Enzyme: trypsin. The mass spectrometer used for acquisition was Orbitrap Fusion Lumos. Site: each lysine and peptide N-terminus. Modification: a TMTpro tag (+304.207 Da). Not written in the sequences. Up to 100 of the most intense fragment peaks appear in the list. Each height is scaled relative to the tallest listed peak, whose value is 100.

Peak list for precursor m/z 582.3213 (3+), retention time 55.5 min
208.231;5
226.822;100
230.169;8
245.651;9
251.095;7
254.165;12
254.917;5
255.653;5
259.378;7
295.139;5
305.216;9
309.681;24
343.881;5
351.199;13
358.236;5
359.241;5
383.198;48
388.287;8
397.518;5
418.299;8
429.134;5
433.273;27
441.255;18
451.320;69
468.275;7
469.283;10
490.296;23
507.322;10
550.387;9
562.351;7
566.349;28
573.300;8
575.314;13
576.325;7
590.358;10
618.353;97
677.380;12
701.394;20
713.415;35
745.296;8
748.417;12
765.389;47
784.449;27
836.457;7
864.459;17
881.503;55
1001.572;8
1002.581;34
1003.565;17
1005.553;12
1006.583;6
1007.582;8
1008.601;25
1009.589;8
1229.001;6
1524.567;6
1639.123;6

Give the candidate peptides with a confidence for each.
#1 QGQM(+15.99)VPAFDK - 99%

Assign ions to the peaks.
* 305.216 = intact tag
* 433.273 = b1
* 441.255 = y5++
* 451.320 = y1
* 490.296 = b2
* 566.349 = y2
* 576.325 = parent-H2O+++
* 590.358 = a3
* 618.353 = b3
* 701.394 = b4-CH4SO
* 713.415 = y3
* 765.389 = b4
* 784.449 = y4
* 836.457 = a5
* 864.459 = b5
* 881.503 = y5

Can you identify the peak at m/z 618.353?
m/z 618.353 is identified as b3, representing the first 3 residues (QGQ), charge 1+.

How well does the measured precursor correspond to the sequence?
Using the theoretical m/z of 582.3231, one obtains an error of -3.1 ppm.

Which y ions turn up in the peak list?
y1, y2, y3, y4 and y5.

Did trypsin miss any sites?
None.